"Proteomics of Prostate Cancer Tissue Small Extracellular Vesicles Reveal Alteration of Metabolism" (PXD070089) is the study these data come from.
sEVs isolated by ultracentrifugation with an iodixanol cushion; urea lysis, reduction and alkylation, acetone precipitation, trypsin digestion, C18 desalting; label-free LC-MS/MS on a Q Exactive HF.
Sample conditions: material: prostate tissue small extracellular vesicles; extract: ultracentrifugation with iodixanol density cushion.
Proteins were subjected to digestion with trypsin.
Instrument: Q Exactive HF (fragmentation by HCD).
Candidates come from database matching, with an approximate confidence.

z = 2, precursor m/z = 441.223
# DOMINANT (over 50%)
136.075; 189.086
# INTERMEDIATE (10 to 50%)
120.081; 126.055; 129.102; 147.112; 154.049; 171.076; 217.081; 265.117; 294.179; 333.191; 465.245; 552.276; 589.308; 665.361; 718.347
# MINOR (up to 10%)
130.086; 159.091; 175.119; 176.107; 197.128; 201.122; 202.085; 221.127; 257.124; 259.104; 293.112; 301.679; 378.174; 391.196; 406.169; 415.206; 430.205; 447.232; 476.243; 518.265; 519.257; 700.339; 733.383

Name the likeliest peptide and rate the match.
SELSGNFK (99%)

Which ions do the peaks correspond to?
147.112: y1, 294.179: y2, 465.245: y4, 552.276: y5, 665.361: y6, 217.081: b2, 129.102: y1-H2O, 130.086: y1-NH3, 391.196: y3-NH3, 447.232: y4-H2O, 189.086: a2, 259.104: SGN internal, 406.169: SGNF internal, 120.081: F immonium

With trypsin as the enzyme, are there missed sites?
No site was missed.

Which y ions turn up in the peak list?
y1, y2, y4, y5 and y6.